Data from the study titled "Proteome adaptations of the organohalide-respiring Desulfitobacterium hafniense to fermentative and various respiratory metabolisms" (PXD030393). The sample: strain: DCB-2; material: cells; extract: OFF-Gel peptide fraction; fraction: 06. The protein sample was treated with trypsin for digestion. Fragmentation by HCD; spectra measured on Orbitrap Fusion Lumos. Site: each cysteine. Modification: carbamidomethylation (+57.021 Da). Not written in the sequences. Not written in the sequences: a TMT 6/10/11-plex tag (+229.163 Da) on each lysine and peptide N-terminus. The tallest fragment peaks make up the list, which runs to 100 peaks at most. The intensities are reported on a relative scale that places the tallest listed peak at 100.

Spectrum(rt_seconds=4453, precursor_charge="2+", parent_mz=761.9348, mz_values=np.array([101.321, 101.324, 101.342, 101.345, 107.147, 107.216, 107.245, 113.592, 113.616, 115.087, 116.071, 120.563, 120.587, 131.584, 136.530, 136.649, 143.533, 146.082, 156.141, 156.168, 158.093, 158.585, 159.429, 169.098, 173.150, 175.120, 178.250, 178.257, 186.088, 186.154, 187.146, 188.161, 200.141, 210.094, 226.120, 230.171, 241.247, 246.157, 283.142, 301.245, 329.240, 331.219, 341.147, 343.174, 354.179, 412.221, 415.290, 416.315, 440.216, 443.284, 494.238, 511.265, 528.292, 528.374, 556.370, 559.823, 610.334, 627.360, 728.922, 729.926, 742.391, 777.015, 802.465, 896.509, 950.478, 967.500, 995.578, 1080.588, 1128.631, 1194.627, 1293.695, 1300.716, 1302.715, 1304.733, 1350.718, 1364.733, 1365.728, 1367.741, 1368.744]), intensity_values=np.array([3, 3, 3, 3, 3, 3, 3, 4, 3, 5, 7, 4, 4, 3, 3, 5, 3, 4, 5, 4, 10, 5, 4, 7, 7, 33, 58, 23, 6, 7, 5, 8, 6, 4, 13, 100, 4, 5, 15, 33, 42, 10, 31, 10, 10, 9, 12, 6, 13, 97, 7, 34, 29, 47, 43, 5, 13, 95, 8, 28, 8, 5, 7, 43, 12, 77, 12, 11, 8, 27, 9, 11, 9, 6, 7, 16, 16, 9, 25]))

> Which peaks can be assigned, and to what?
175.120: y1 +R | 246.157: y2 +A | 528.292: y5 +PAN | 627.360: y6 +V | 742.391: y7 +D | 967.500: y9 +PQ | 1080.588: y10 +I | 1194.627: y11 +N | 329.240: b1 +V | 443.284: b2 +N | 556.370: b3 +I | 896.509: b6 +PQD | 995.578: b7 +V | 158.093: y1-NH3 | 343.174: y3-NH3 | 511.265: y5-NH3 | 610.334: y6-NH3 | 950.478: y9-NH3 | 301.245: a1 | 415.290: a2 | 528.374: a3 | 169.098: internal-PA | 186.088: internal-AN | 226.120: internal-PQ | 283.142: internal-PAN | 341.147: internal-PQD | 354.179: internal-PANA | 440.216: internal-PQDV | 230.171: cleaved tag

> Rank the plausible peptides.
- VNIPQDVPANAR, probability 99%

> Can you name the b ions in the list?
b1, b2, b3, b6 and b7.

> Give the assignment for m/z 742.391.
At m/z 742.391: y7, corresponding to the last 7 residues (DVPANAR), charge 1+.

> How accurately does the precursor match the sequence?
From the calculated m/z, 761.9306, an error of +5.5 ppm follows.

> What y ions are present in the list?
y1, y2, y5, y6, y7, y9, y10 and y11.